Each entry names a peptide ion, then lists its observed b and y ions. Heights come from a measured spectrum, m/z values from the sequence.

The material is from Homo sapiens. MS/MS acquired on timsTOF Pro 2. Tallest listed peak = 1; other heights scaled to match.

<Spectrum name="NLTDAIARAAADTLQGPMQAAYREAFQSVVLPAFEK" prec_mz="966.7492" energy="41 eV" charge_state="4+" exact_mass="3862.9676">
<peak_mz>591.314 642.831 704.398 763.402 803.466 963.510 997.543 1027.539 1068.580 1141.586 1170.096</peak_mz>
<i>1.00 0.82 0.95 0.92 0.57 0.43 0.44 0.07 0.60 0.53 0.50</i>
<ann>"y5" "b13 2+" "y6" "b15 2+" "y7" "y17 2+" "b10" "y18 2+" "b11" "y20 2+" "y21 2+"</ann>
</Spectrum>

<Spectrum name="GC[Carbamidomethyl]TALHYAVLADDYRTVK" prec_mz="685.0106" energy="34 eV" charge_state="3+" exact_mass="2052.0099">
<peak_mz>319.107 333.700 390.144 402.179 484.246 487.232 503.228 503.330 543.774 625.841 640.287 666.393 707.372 775.902 781.420 803.350 867.962 874.388 896.447 904.425 918.486 953.959 967.484 973.456 1080.568 1086.540 1179.637 1250.674 1387.631</peak_mz>
<i>0.56 0.70 0.69 1.00 0.29 0.71 0.23 0.67 0.57 0.42 0.68 0.47 0.26 0.52 0.15 0.16 0.61 0.65 0.56 0.56 0.46 0.68 0.46 0.51 0.92 0.14 0.50 0.35 0.32</i>
<ann>"b3" "y5 2+" "b4" "b7 2+" "y8 2+" "b9 2+" "b5" "y4" "b10 2+" "y11 2+" "b6" "y5" "y12 2+" "y13 2+" "y6" "b7" "y15 2+" "b8" "y7" "b16 2+" "y16 2+" "b17 2+" "y8" "b9" "y9" "b10" "y10" "y11" "b13"</ann>
</Spectrum>

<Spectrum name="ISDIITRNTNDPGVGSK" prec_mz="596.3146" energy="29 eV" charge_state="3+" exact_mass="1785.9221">
<peak_mz>429.234 542.318 544.309 572.789 623.313 659.336 670.844 679.855 736.397 773.379 793.910 837.426 1128.601</peak_mz>
<i>0.42 0.26 0.65 0.25 0.44 0.16 0.26 0.66 0.32 0.35 0.30 1.00 0.20</i>
<ann>"b4" "b5" "y6" "y11 2+" "y12 2+" "y7" "b12 2+" "y13 2+" "y14 2+" "y8" "y15 2+" "y16 2+" "b10"</ann>
</Spectrum>

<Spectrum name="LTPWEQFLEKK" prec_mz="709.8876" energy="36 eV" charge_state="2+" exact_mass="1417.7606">
<peak_mz>215.139 275.208 517.334 627.314 792.461 902.441 921.504 1015.525 1107.583 1144.567 1204.636</peak_mz>
<i>1.00 0.66 0.99 0.15 0.52 0.62 0.28 0.40 0.60 0.45 0.75</i>
<ann>"b2" "y2" "y4" "b5" "y6" "b7" "y7" "b8" "y8" "b9" "y9"</ann>
</Spectrum>

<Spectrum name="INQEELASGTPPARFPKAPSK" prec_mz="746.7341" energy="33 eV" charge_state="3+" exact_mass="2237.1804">
<peak_mz>228.134 331.198 356.193 402.235 485.235 530.330 598.351 614.278 627.382 648.875 677.385 720.902 727.362 756.420 798.399 812.962 877.483 885.431 942.005 942.453 1006.034 1046.545 1063.055 1098.642 1140.553 1195.695</peak_mz>
<i>0.32 0.30 0.11 0.17 0.13 0.16 0.15 0.26 0.22 0.23 0.27 0.17 0.18 0.22 0.20 0.29 0.67 0.16 1.00 0.02 0.27 0.18 0.25 0.12 0.13 0.14</i>
<ann>"b2" "y3" "b3" "y4" "b4" "y5" "y11 2+" "b5" "y6" "y12 2+" "y13 2+" "y14 2+" "b6" "y15 2+" "b7" "y16 2+" "y17 2+" "b8" "y18 2+" "b9" "y19 2+" "b20 2+" "y20 2+" "y10" "b11" "y11"</ann>
</Spectrum>

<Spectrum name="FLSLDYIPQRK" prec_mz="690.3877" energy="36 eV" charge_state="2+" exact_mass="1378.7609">
<peak_mz>261.160 348.192 431.272 528.325 576.303 641.409 739.366 804.473 919.500 1032.584 1119.616 1232.700</peak_mz>
<i>1.00 0.45 0.70 0.64 0.33 0.23 0.23 0.43 0.43 0.34 0.42 0.48</i>
<ann>"b2" "b3" "y3" "y4" "b5" "y5" "b6" "y6" "y7" "y8" "y9" "y10"</ann>
</Spectrum>

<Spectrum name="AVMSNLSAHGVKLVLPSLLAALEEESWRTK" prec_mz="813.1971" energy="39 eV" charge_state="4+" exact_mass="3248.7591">
<peak_mz>389.185 404.262 468.233 589.296 590.341 616.312 654.858 660.333 677.373 703.344 704.392 716.875 774.381 806.416 809.461 852.977 865.460 922.002 935.458 968.462 971.536 1001.580 1028.078 1037.098 1064.501 1067.530 1092.125 1093.640 1141.660 1158.161 1177.585 1238.700 1248.622 1308.709 1317.734 1319.659 1330.720 1432.743 1520.862</peak_mz>
<i>0.20 0.81 0.67 0.86 0.35 0.60 0.48 0.85 0.57 0.55 0.67 0.72 0.07 0.51 0.27 0.80 0.91 0.30 0.60 0.52 0.54 0.65 0.72 1.00 0.32 0.39 0.59 0.54 0.29 0.80 0.62 0.17 0.13 0.41 0.78 0.32 0.14 0.41 0.07</i>
<ann>"b4" "y3" "y7 2+" "y9 2+" "y4" "b6" "b13 2+" "y11 2+" "y5" "b7" "b14 2+" "y12 2+" "b8" "y6" "b16 2+" "b17 2+" "y15 2+" "y16 2+" "y7" "b10" "y17 2+" "b20 2+" "y18 2+" "b21 2+" "y8" "b11" "y19 2+" "b22 2+" "y20 2+" "b23 2+" "y9" "y22 2+" "y10" "b13" "y24 2+" "y11" "b26 2+" "y12" "b15"</ann>
</Spectrum>

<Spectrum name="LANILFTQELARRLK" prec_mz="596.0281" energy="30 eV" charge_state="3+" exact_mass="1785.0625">
<peak_mz>299.171 412.255 416.298 507.314 525.340 557.838 631.372 687.914 744.456 801.478 836.996 1143.641</peak_mz>
<i>0.77 0.41 0.02 0.24 0.19 0.62 1.00 0.70 0.67 0.46 0.41 0.17</i>
<ann>"b3" "b4" "y3" "y8 2+" "b5" "y9 2+" "y10 2+" "y11 2+" "y12 2+" "y13 2+" "y14 2+" "b10"</ann>
</Spectrum>

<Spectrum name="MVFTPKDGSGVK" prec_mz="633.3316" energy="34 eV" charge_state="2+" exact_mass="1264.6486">
<peak_mz>231.116 303.203 378.185 390.235 447.256 562.283 690.378 787.431 819.407 888.479 963.460 1020.482 1035.547 1119.550</peak_mz>
<i>0.76 0.69 0.53 0.35 0.64 0.29 0.40 0.85 0.38 1.00 0.44 0.24 0.71 0.29</i>
<ann>"b2" "y3" "b3" "y4" "y5" "y6" "y7" "y8" "b7" "y9" "b9" "b10" "y10" "b11"</ann>
</Spectrum>

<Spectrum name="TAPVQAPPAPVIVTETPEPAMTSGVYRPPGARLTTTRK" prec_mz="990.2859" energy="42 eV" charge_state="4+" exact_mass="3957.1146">
<peak_mz>270.145 369.213 497.272 568.309 665.362 1197.706</peak_mz>
<i>0.78 0.64 0.87 0.61 0.07 1.00</i>
<ann>"b3" "b4" "b5" "b6" "b7" "y11"</ann>
</Spectrum>

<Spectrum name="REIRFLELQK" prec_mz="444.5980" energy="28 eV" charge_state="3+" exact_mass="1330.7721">
<peak_mz>275.171 278.172 286.151 351.706 388.255 399.235 408.248 472.769 517.298 523.821 529.311 588.343 593.341 630.382 777.451 815.489 944.531 1057.615 1185.674</peak_mz>
<i>0.06 0.11 0.09 0.11 0.02 0.13 0.25 0.90 0.08 0.09 1.00 0.04 0.39 0.06 0.05 0.08 0.08 0.08 0.04</i>
<ann>"y2" "b4 2+" "b2" "b5 2+" "y3" "b3" "b6 2+" "b7 2+" "y4" "y8 2+" "b8 2+" "y9 2+" "b9 2+" "y5" "y6" "b6" "b7" "b8" "b9"</ann>
</Spectrum>

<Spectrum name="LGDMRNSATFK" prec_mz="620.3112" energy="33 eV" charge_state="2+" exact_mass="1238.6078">
<peak_mz>286.140 294.181 395.229 553.298 667.341 687.324 774.356 823.442 845.393 946.441 1093.510 1126.531</peak_mz>
<i>0.11 0.40 0.26 0.41 0.37 0.26 0.50 0.28 0.34 1.00 0.74 0.15</i>
<ann>"b3" "y2" "y3" "y5" "y6" "b6" "b7" "y7" "b8" "b9" "b10" "y10"</ann>
</Spectrum>

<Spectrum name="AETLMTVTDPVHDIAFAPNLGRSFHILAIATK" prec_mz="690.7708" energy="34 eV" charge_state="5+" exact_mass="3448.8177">
<peak_mz>248.160 302.135 319.198 415.219 503.319 616.403 647.307 657.388 762.374 819.478 928.531 1059.503</peak_mz>
<i>0.96 0.69 0.81 0.40 0.74 0.67 0.67 1.00 0.71 0.78 0.92 0.65</i>
<ann>"y2" "b3" "y3" "b4" "y5" "y6" "b6" "y12 2+" "b14 2+" "y15 2+" "y17 2+" "b10"</ann>
</Spectrum>